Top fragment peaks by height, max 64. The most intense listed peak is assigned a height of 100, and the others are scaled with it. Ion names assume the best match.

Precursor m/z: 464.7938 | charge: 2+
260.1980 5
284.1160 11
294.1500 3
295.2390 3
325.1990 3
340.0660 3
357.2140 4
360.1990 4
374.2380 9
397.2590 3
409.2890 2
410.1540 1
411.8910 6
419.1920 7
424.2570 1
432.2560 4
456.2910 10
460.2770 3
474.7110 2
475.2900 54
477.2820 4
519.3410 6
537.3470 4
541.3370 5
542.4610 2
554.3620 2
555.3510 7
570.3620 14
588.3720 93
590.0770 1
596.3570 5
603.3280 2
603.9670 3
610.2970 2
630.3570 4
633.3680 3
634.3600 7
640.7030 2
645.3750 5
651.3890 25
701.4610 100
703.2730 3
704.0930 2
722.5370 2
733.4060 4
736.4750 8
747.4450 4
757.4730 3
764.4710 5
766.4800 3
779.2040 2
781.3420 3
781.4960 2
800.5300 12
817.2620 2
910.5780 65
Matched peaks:
y2 +LK	260.1980
y3 +N	374.2380
y4 +T	475.2900
y5 +L	588.3720
y6 +L	701.4610
y7 +V	800.5300
b5	555.3510
y3-17	357.2140
y5-18	570.3620
b5-18	537.3470
b6-18	651.3890
b7-18	764.4710
Candidate sequences:
#1 QVLLTNLK (secure, 99%)
PTMs: none
Molecular formula: C42H77N11O12
Calculated monoisotopic mass: 927.5753 Da
Cleavages seen: 6 of 7
Order taken from the database: L7-K8

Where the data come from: Species of origin: Phytophthora nicotianae. Recorded for this sample: material: zoospore flagella membrane fraction; time: zoospore stage; medium: V8 liquid medium, then 2% water agar for 7 days, zoospores released in water; extract: membrane-enriched (Mem-PER), SDS-PAGE gel band in-gel tryptic digest. Proteins were cut into peptides with trypsin. Mass spectrometer: timsTOF Pro.